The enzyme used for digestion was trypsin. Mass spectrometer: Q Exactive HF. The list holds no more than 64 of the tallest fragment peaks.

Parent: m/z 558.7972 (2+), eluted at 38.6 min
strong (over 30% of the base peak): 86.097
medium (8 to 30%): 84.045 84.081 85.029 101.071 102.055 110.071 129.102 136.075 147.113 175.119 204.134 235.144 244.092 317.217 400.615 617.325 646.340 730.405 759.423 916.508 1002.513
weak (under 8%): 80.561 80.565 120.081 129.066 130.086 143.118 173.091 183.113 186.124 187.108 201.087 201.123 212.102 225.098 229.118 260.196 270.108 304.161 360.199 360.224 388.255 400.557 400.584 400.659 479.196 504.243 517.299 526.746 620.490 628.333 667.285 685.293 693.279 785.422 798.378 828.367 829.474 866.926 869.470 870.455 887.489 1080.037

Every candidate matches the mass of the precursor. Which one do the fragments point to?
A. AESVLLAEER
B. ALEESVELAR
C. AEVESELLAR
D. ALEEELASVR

Answer A: AESVLLAEER. Compare the matched b and y ions: 8 for A, 1 for B, 3 for C and 1 for D.

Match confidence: confident, 99%
Ion assignments: 84.045 (Imm-E-H2O), 86.097 (Imm-L/I), 102.055 (Imm-E), 173.091 (a2+), 175.119 (y1+), 201.087 (b2+), 270.108 (b3-H2O+), 304.161 (y2+), 504.243 (y4+), 617.325 (y5+), 730.405 (y6+), 829.474 (y7+), 916.508 (y8+)